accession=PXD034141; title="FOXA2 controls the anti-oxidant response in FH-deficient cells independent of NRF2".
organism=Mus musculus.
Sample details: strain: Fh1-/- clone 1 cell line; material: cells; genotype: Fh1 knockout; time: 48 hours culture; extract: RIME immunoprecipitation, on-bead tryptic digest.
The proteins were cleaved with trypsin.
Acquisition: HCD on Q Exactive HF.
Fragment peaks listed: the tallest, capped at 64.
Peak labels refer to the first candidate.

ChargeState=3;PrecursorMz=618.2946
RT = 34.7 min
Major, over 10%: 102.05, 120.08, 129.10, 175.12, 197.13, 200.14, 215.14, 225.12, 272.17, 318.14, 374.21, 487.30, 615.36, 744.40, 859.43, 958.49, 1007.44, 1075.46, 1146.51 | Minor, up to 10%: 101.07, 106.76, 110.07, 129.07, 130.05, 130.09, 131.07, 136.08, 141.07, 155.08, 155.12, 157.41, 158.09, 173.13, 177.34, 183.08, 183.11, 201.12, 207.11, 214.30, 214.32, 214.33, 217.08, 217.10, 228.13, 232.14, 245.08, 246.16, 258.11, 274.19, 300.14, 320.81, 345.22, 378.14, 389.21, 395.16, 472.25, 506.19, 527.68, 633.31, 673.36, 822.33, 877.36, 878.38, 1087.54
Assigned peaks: y1+ (175.12) | y2+ (246.16) | y3+ (374.21) | y4+ (487.30) | y5+ (615.36) | y6+ (744.40) | y7+ (859.43) | y8+ (958.49) | y9+ (1087.54) | y1-NH3+ (158.09) | b2-H2O+ (225.12) | b7-H2O+ (877.36) | a1+ (102.05) | a2+ (215.14) | int. EQH (395.16) | Imm-Q (101.07) | Imm-H (110.07)
Sequence: ELEEQHEVN(+0.98)EQLQAR 99%
Theoretical neutral mass: 1851.8599 Da